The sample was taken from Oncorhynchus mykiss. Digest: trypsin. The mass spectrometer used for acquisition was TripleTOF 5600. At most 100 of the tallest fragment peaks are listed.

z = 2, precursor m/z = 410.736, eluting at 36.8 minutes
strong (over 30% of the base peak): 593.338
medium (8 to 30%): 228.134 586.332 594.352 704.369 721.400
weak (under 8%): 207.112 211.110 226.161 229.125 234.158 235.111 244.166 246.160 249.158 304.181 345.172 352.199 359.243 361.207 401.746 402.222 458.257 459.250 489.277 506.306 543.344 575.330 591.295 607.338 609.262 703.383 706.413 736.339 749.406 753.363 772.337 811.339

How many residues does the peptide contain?
7 residues.

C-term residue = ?
Arginine, symbol R.

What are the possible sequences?
1. VQSFLAR (high)

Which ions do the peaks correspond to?
- 211.110: b2-NH3
- 228.134: b2
- 246.160: y2
- 352.199: y6-H2O++
- 359.243: y3
- 361.207: y6++
- 402.222: precursor-NH3++
- 489.277: y4-NH3
- 506.306: y4
- 575.330: y5-H2O
- 593.338: y5
- 703.383: y6-H2O
- 704.369: y6-NH3
- 721.400: y6

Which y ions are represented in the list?
y2, y3, y4, y5 and y6.